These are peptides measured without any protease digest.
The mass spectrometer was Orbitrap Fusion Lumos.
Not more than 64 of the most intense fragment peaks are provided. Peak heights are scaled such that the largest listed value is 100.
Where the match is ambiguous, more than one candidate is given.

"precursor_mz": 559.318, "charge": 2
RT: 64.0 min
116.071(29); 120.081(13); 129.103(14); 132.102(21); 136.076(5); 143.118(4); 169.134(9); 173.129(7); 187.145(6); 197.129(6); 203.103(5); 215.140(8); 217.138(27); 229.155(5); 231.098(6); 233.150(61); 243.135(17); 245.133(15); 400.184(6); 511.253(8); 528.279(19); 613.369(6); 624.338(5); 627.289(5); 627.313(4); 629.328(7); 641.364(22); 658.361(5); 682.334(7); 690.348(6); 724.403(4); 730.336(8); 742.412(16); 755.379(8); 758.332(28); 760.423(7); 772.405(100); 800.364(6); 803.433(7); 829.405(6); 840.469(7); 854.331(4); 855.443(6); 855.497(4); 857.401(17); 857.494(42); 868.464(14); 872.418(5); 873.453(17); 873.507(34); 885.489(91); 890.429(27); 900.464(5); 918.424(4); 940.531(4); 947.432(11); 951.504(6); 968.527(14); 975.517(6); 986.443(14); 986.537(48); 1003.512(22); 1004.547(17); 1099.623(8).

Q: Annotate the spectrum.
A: 132.102 (y1 +L), 233.150 (y2 +T), 760.423 (y7), 873.507 (y8 +L), 1004.547 (y9 +M), 245.133 (b2 +IM), 658.361 (b6), 772.405 (b7 +N), 885.489 (b8 +I), 986.537 (b9 +T), 215.140 (y2-18), 742.412 (y7-18), 855.497 (y8-18), 755.379 (b7-17), 868.464 (b8-17), 968.527 (b9-18), 217.138 (a2), 857.494 (a8), 400.184 (GDNI internal)

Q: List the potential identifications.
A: IMLKGDNITL
Probability: 99%
Lower-ranked matches: n/a

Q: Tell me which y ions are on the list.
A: y1, y2, y7, y8 and y9.